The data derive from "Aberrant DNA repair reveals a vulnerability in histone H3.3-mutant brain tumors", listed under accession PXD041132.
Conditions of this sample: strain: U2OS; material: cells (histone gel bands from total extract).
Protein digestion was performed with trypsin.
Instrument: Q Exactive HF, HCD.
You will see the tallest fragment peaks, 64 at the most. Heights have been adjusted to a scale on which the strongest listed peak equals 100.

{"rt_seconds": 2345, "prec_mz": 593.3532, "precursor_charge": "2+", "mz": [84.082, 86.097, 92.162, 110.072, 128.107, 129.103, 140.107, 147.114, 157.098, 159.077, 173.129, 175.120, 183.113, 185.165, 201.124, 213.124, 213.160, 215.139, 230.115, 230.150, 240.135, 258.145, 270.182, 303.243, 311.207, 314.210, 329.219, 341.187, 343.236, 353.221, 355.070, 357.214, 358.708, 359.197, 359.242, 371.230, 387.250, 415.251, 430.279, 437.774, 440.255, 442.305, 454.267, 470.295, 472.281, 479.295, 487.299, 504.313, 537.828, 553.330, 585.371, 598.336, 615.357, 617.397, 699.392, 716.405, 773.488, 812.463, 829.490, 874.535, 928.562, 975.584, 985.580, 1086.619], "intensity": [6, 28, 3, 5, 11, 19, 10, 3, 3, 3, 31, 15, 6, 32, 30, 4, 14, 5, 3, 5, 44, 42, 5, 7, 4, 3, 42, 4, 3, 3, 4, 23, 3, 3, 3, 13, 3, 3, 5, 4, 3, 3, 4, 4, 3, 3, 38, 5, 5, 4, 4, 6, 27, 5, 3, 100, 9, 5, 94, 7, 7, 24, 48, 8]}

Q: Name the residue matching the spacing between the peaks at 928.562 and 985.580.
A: The separation is 57.018, consistent with glycine (G) at residue mass 57.021.

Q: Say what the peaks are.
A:
ion	m/z
y1 +R	175.12
y3 +AL	359.24
y4 +Q	487.30
y5 +Q	615.36
y8 +TVL	928.56
y9 +G	985.58
b2 +SL	201.12
b3 +G	258.15
b4 +T	359.20
y5-NH3	598.34
b2-H2O	183.11
b3-H2O	240.14
b4-H2O	341.19
b5-H2O	440.26
b6-H2O	553.33
a2	173.13
a3	230.15
int(TVL)	314.21
int(LGTV)	371.23
imm. L/I	86.10

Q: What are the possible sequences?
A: SLGTVLQQALR [0.99]